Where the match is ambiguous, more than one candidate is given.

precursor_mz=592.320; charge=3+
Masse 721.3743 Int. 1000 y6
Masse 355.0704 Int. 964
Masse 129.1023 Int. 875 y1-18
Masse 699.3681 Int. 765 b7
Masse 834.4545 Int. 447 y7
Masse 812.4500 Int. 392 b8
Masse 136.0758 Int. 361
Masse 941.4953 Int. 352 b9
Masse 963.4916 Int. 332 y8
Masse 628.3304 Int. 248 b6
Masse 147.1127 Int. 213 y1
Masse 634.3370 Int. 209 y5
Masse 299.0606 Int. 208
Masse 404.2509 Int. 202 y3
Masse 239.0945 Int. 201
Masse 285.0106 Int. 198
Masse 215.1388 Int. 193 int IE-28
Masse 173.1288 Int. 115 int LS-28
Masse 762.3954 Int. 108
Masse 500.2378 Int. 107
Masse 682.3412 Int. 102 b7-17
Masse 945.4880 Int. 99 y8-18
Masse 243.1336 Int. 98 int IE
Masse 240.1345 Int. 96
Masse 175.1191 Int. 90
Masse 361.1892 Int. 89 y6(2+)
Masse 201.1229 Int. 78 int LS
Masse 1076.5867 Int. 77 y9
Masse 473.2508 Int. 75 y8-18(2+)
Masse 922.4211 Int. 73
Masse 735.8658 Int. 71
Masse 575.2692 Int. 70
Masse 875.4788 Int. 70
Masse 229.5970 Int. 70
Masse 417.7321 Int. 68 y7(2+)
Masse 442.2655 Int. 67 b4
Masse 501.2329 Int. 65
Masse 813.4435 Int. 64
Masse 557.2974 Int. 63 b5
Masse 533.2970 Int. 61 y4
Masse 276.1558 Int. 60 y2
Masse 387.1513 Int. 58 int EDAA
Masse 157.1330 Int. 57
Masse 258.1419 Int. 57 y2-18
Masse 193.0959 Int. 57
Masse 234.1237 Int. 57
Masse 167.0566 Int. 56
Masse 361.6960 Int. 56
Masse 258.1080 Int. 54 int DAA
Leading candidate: KAIEDAALELSTEKEK
Confidence: very high
Other candidates: none close
PTMs: none; Chemical formula: C76H131N19O29; Intensity explained: 68%; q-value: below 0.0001; Protein match: Intersectin-1 (itsn-1, A0A0K3AS36); Species: Caenorhabditis elegans; Residues the ladder does not order: K1-E4

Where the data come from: The sample was obtained from Caenorhabditis elegans. The sample: material: whole animals, neuronal proteins labelled by TurboID; genotype: pan-neuronal pkc-1(A160E) gain of function; pan-neuronal TurboID; time: young adult; extract: streptavidin-enriched proteins, total peptides. The digestion used trypsin. Recorded with HCD fragmentation (instrument: Q Exactive HF).